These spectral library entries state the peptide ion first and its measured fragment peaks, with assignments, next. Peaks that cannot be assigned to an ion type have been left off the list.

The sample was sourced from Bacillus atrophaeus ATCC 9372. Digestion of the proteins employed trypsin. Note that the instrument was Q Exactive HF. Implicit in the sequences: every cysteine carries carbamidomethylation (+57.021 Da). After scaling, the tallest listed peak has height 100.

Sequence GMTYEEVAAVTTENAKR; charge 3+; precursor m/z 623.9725
• 136.075:28.9% <immonium Y>
• 161.074:42.4% <a2+>
• 175.119:17.4% <y1+>
• 189.069:32.8% <b2+>
• 200.139:33.2% <int(AK)>
• 237.122:62.2% <int(TY-CO)>
• 259.092:18.1% <int(EE)>
• 265.118:27.0% <int(TY)>
• 272.106:18.2% <b3-H2O+>
• 290.116:17.2% <b3+>
• 293.113:12.6% <int(YE)>
• 410.217:12.4% <y7++>
• 422.155:14.2% <int(YEE)>
• 488.292:13.7% <y4+>
• 495.272:11.3% <y9++>
• 523.203:10.4% <int(TYEE)>
• 530.789:23.9% <y10++>
• 580.320:10.4% <y11++>
• 617.335:13.4% <y5+>
• 644.843:13.4% <y12++>
• 709.364:29.8% <y13++>
• 718.384:36.4% <y6+>
• 790.894:14.6% <y14++>
• 819.429:100.0% <y7+>
• 841.414:13.3% <y15++>
• 918.498:53.3% <y8+>
• 934.395:13.3% <b9-H2O+>
• 989.537:56.4% <y9+>
• 1060.575:63.7% <y10+>
• 1159.638:14.2% <y11+>
Posterior probability: 99%

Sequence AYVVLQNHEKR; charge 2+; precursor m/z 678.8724
• 136.075:30.1% <immonium Y>
• 175.119:40.1% <y1+>
• 207.112:58.3% <a2+>
• 235.107:100.0% <b2+>
• 303.212:20.8% <y2+>
• 334.175:93.1% <b3+>
• 433.248:15.2% <b4+>
• 462.753:40.4% <y7++>
• 512.287:38.1% <y8++>
• 561.820:31.1% <y9++>
• 683.355:33.5% <y5+>
• 811.420:70.0% <y6+>
• 924.497:77.7% <y7+>
• 1023.567:74.2% <y8+>
• 1122.640:29.9% <y9+>
Posterior probability: 99%

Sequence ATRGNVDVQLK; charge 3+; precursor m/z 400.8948
• 84.081:67.6% <immonium K-NH3>
• 86.097:37.2% <immonium L/I>
• 88.040:12.3% <immonium D>
• 101.071:17.1% <immonium Q>
• 112.087:13.6% <immonium R-NH3>
• 129.102:37.2% <y1-H2O+>
• 130.086:23.0% <y1-NH3+>
• 147.112:39.4% <y1+>
• 187.107:21.0% <int(VD-CO)>
• 215.102:19.0% <int(VD)>
• 228.135:17.1% <int(VQ)>
• 260.197:40.3% <y2+>
• 343.160:27.6% <int(DVQ)>
• 370.243:11.2% <y3-H2O+>
• 371.233:16.2% <y3-NH3+>
• 388.256:18.4% <y3+>
• 472.260:22.8% <a5+>
• 483.233:22.9% <b5-NH3+>
• 487.322:38.0% <y4+>
• 500.255:100.0% <b5+>
• 565.316:16.0% <y10++>
• 599.327:9.0% <b6+>
• 602.351:59.5% <y5+>
• 714.350:25.0% <b7+>
Posterior probability: 99%

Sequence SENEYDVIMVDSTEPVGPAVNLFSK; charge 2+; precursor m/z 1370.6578
• 234.143:8.6% <y2+>
• 244.092:10.7% <int(EN)>
• 381.211:13.4% <y3+>
• 407.153:8.4% <int(NEY)>
• 460.163:16.2% <b4+>
• 521.307:6.6% <int(PVGPAV)>
• 522.180:7.5% <int(NEYD)>
• 608.339:29.3% <y5+>
• 623.229:8.4% <b5+>
• 707.404:7.3% <y6+>
• 720.238:15.0% <b6-H2O+>
• 738.255:17.8% <b6+>
• 819.312:16.1% <b7-H2O+>
• 820.302:16.6% <b7-NH3+>
• 837.321:27.7% <b7+>
• 875.495:23.4% <y8+>
• 932.531:56.9% <y9+>
• 950.408:16.9% <b8+>
• 1064.427:7.0% <b9-NH3+>
• 1081.448:15.1% <b9+>
• 1128.637:100.0% <y11+>
• 1239.656:7.0% <y12-H2O+>
• 1257.676:18.1% <y12+>
• 1358.706:9.1% <y13+>
• 1445.766:23.1% <y14+>
• 1560.790:49.8% <y15+>
• 1659.844:25.9% <y16+>
• 1790.900:44.0% <y17+>
• 1903.989:17.6% <y18+>
Posterior probability: 99%